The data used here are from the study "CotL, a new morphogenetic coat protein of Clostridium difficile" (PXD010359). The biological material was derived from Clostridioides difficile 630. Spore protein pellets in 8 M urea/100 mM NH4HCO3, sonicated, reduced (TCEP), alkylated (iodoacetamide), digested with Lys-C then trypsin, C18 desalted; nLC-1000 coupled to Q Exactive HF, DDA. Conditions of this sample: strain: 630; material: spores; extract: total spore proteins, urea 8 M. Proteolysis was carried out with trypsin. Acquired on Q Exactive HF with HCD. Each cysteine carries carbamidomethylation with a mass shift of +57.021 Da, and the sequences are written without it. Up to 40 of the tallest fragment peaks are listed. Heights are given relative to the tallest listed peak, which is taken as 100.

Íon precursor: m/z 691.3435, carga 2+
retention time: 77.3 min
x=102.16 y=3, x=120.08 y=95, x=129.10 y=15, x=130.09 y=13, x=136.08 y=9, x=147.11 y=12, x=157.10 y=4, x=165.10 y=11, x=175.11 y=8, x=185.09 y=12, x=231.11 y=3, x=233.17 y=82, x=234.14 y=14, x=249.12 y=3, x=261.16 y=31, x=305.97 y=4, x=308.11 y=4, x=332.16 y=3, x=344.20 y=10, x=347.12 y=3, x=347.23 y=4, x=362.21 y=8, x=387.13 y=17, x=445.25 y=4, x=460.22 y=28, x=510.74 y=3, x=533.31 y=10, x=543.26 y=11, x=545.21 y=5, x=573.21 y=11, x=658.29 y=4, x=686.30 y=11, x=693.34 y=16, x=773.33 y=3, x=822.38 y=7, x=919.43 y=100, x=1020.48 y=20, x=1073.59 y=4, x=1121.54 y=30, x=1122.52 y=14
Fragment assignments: 120.08 [imm F]; 129.10 [y1-H2O]; 130.09 [y1-NH3]; 147.11 [y1]; 231.11 [FT-H2O internal]; 233.17 [a2]; 234.14 [y2]; 249.12 [FT internal]; 261.16 [b2]; 344.20 [b3-H2O]; 347.12 [CW internal]; 347.23 [y3]; 362.21 [b3]; 387.13 [PEC internal]; 445.25 [b4-H2O]; 460.22 [y7^2+]; 510.74 [y8^2+]; 533.31 [y4]; 573.21 [PECW internal]; 686.30 [PECWL internal]; 693.34 [y5]; 773.33 [PECWLS internal]; 822.38 [y6]; 919.43 [y7]; 1020.48 [y8]; 1121.54 [y9]
Suggested sequence: LFTTPECWLSK (prob. 99%)
Mods: only the fixed ones
Precursor error: -1.7 ppm
Bond coverage: 9 of 10
Protein: VWA containing CoxE family protein (CD630_22480, Q185C4)
Position in protein: 279-289
Precursor neutral mass: 1380.672 Da
Order taken from the database: L1-F2